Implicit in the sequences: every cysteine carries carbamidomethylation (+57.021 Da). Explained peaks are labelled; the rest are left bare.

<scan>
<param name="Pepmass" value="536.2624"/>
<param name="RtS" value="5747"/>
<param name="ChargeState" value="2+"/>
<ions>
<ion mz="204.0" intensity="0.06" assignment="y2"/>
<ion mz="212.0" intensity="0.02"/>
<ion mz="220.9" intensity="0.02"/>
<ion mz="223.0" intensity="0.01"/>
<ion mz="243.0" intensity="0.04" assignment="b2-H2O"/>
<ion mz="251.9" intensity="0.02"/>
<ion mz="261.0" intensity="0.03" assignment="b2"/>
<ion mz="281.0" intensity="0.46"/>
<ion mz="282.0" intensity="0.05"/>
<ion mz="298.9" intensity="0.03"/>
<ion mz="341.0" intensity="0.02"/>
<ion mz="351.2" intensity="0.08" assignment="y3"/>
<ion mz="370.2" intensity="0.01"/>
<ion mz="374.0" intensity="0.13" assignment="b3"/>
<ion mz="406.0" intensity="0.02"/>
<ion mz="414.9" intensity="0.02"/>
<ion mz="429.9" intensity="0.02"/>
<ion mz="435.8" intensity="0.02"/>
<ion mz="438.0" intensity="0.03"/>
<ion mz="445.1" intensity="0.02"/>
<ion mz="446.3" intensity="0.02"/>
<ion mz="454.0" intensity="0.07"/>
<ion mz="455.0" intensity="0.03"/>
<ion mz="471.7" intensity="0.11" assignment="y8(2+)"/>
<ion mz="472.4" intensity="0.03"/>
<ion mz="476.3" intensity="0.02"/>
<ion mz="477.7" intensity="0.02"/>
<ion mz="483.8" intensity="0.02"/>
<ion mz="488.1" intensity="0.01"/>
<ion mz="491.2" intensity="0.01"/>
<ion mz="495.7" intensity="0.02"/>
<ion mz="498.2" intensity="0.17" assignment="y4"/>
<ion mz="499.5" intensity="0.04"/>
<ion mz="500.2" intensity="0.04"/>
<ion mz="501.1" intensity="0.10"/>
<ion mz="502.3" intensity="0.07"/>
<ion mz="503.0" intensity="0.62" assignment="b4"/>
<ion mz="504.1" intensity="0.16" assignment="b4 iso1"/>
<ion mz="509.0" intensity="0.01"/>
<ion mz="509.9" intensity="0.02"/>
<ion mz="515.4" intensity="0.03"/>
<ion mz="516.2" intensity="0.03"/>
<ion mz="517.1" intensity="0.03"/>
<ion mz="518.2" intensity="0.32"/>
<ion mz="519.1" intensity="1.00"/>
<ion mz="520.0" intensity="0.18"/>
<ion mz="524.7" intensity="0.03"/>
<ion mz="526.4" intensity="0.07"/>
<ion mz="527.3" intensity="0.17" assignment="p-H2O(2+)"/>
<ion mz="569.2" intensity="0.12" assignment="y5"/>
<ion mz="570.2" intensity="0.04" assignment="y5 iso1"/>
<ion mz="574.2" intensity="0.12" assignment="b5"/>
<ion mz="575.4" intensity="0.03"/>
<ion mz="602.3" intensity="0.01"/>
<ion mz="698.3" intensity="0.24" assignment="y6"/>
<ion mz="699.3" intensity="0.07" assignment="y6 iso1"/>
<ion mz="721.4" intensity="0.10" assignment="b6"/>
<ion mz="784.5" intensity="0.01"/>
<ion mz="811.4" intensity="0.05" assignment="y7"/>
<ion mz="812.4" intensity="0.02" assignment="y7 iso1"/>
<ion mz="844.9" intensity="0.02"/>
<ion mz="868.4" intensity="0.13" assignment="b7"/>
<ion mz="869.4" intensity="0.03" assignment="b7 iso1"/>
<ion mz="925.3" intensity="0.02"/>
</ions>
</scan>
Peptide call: (+42.01)-SMLEAFFGK
Probability correct: 0.99
Competing matches: none close
PTMs: acetylation on the N-terminus; Elemental formula: C50H74N10O14S; Neutral mass: 1070.510 Da; Order not shown by the fragments: G8-K9

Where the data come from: The protein sample was treated with trypsin for digestion. Ion dissociation was performed by CID. Low-resolution MS/MS; allow 0.5 m/z on fragment masses.